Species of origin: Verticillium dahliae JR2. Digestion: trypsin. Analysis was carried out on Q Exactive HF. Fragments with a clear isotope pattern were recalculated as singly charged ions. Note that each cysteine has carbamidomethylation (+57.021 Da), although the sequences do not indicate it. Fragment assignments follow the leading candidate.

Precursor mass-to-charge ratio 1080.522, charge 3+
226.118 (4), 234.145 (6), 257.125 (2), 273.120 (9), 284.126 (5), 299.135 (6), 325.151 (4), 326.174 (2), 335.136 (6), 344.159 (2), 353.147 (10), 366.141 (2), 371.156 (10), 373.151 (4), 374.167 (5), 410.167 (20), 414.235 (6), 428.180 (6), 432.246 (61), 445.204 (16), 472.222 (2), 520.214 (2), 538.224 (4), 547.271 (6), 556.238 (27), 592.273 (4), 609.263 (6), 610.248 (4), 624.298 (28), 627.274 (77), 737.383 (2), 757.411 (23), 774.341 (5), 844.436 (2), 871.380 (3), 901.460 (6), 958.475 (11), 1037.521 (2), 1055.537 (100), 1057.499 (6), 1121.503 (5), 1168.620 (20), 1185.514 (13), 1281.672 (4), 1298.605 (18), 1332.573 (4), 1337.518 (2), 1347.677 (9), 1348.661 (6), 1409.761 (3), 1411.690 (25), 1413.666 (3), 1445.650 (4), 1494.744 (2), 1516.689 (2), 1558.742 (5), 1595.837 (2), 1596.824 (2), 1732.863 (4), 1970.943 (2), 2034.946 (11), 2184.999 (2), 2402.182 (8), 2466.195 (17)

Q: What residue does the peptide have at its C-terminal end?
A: Lysine (K)

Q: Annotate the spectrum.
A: 234.15 y2; 432.25 y4; 547.27 y5; 757.41 y7; 844.44 y8; 901.46 y9; 958.48 y10; 1055.54 y11; 1168.62 y12; 1409.76 y14; 1595.84 y15; 2466.20 y22; 284.13 b3; 371.16 b4; 428.18 b5; 556.24 b6; 627.27 b7; 774.34 b8; 871.38 b9; 2185.00 b19; 414.24 y4-H2O; 1037.52 y11-H2O; 353.15 b4-H2O; 410.17 b5-H2O; 538.22 b6-H2O; 609.26 b7-H2O; 610.25 b7-NH3; 226.12 int(PQ); 257.13 int(GQA); 273.12 int(SGQ); 299.14 int(PGGS); 326.17 int(PLD); 344.16 int(SGQA); 373.15 int(PQM(+15.99)); 374.17 int(TSGQ); 472.22 int(PQM(+15.99)V)

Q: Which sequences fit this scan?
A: (-17.03)-QATSGQAFPQM(+15.99)VFDHWQILPGGSPLDPTSK, 98%

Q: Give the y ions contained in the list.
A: y2, y4, y5, y7, y8, y9, y10, y11, y12, y14, y15 and y22.

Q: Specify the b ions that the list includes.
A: b3, b4, b5, b6, b7, b8, b9 and b19.

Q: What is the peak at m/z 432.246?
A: That peak, m/z 432.246, is y4: the last 4 residues (PTSK), charge 1+.

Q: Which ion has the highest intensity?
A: That peak, m/z 1055.537, is y11: the last 11 residues (PGGSPLDPTSK), charge 1+.